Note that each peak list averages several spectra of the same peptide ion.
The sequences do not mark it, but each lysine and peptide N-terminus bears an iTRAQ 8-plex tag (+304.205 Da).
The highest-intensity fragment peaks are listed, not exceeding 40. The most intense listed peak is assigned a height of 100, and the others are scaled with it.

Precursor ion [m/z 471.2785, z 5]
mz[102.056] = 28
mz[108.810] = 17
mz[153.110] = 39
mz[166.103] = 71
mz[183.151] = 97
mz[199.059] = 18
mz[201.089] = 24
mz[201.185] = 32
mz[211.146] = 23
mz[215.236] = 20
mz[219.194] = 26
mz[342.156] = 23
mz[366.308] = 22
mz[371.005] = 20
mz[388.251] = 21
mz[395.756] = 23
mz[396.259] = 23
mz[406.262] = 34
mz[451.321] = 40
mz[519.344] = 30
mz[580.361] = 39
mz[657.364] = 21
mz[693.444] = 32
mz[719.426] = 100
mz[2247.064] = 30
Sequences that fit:
1) TIAELVEQFNLPIEK (confidence 99%)
Modified residues: only the fixed ones; Share of listed intensity explained: 41%; Cleavages seen: 7 of 14; Protein: Proline--tRNA ligase (proS, P16659); Taxon: Escherichia coli; Residues whose order the peaks leave open: A3-E4, L5-L11
Marked peaks: 102.056 is immonium E, 395.756 is y4++, 396.259 is y4++ M+1, 406.262 is b1, 451.321 is y1, 519.344 is b2, 580.361 is y2, 693.444 is y3, 719.426 is b4

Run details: In terms of species, the sample is from Escherichia coli. The peptide ions were fragmented by HCD.